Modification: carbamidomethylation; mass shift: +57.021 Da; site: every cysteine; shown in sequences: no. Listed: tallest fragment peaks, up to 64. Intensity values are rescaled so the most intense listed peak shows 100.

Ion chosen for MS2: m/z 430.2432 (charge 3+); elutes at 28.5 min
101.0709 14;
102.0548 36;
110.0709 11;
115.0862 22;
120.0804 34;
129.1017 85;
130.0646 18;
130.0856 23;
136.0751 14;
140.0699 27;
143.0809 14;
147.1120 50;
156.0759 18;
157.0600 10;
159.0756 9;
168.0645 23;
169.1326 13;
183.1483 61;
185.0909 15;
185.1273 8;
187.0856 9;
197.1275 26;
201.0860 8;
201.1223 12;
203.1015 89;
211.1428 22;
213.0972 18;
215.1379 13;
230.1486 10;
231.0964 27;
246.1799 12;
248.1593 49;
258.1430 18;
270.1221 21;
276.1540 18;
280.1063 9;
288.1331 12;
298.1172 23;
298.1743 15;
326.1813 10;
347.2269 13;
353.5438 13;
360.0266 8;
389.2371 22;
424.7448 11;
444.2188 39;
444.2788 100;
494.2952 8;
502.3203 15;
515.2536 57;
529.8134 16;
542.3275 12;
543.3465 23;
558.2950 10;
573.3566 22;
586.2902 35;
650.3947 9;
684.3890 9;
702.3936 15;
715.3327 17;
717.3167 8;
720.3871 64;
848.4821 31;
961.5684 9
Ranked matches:
1. TEPIKPEFTVK	0.99
Formula: C60H97N13O18; Bonds covered: 8 of 10; From protein: Stabilizer of axonemal microtubules 2-like (LOC116291529, A0A6P8HFN0); Order not fixed by the main ion series: T1-E2, P6-E7
Peaks accounted for: 102.0548 is imm(E), 120.0804 is imm(F), 129.1017 is y_1-H2O, 130.0856 is y_1-NH3, 147.1120 is y_1, 203.1015 is a_2, 231.0964 is b_2, 246.1799 is y_2, 347.2269 is y_3, 353.5438 is y_9+++, 424.7448 is y_7++, 494.2952 is y_4, 529.8134 is y_9++, 720.3871 is y_6, 848.4821 is y_7, 961.5684 is y_8

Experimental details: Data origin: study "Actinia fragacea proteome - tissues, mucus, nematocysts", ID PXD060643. Species sampled: Actinia fragacea. Conditions of this sample: extract: SDT buffer protein extract, trypsin digest. The peptides come from proteins digested with trypsin. The experiment used Q Exactive HF as its mass spectrometer.